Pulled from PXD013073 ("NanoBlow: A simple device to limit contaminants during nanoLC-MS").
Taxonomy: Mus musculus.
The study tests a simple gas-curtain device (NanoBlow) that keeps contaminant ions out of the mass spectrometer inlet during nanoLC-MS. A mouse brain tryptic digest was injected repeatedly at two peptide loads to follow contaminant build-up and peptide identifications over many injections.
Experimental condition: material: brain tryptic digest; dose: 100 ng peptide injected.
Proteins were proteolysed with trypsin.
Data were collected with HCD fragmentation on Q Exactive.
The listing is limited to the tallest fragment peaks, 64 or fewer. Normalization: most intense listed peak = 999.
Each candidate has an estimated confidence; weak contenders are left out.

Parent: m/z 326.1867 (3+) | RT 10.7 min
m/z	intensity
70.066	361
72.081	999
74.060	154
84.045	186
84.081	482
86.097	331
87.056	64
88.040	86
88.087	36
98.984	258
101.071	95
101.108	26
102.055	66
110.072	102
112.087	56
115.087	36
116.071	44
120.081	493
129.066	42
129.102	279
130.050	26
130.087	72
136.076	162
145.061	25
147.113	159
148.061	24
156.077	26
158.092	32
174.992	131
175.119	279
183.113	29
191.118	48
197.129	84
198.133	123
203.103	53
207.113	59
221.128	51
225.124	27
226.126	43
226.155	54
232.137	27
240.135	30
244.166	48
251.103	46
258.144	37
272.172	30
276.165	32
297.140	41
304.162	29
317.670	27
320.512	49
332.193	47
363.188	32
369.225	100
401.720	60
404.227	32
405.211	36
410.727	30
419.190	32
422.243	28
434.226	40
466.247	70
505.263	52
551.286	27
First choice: KYDTPKPK
ID confidence: outside chance, 30%
Measured neutral mass: 975.538 Da
Peaks accounted for: 70.07 = Imm-P; 74.06 = y1++; 84.08 = Imm-K-NH3; 88.04 = Imm-D; 101.11 = a1; 129.10 = y1-H2O; 130.09 = y1-NH3; 136.08 = Imm-Y; 147.11 = y1; 226.16 = y2-H2O; 244.17 = y2; 320.51 = p-NH3+++